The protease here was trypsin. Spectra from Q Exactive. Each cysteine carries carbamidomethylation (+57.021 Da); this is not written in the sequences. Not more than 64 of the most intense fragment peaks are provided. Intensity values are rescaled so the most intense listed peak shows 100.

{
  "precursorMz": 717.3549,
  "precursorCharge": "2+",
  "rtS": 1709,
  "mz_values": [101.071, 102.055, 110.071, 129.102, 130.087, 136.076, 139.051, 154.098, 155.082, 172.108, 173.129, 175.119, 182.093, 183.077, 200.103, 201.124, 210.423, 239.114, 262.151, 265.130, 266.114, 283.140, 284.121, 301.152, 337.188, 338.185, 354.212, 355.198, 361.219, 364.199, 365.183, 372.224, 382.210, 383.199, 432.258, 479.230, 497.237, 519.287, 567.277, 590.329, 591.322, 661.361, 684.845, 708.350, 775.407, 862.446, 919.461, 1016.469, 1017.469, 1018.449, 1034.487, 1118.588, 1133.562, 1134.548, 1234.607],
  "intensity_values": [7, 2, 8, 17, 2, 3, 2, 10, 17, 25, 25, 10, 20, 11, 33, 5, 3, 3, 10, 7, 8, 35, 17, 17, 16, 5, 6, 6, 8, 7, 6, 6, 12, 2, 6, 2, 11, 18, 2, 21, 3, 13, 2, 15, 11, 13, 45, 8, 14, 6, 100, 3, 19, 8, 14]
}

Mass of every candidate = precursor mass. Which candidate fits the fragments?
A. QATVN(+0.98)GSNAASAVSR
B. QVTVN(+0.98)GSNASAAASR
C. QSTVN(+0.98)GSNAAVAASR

Answer: A, QATVN(+0.98)GSNAASAVSR.

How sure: 99%
Identified fragments: a1 at 101.071 | a2 at 172.108 | internal TV-CO at 173.129 | y1 at 175.119 | b2-H2O at 182.093 | b2-NH3 at 183.077 | b2 at 200.103 | internal TV at 201.124 | y2 at 262.151 | b3-H2O at 283.140 | b3-NH3 at 284.121 | b3 at 301.152 | y3 at 361.219 | b4-H2O at 382.210 | b4-NH3 at 383.199 | y4 at 432.258 | b5-H2O at 497.237 | y5 at 519.287 | y12^2 at 567.277 | y6 at 590.329 | y7 at 661.361 | precursor-H2O^2 at 708.350 | y8 at 775.407 | y9 at 862.446 | y10 at 919.461 | y11-H2O at 1016.469 | y11-NH3 at 1017.469 | y11 at 1034.487 | y12 at 1133.562 | y13 at 1234.607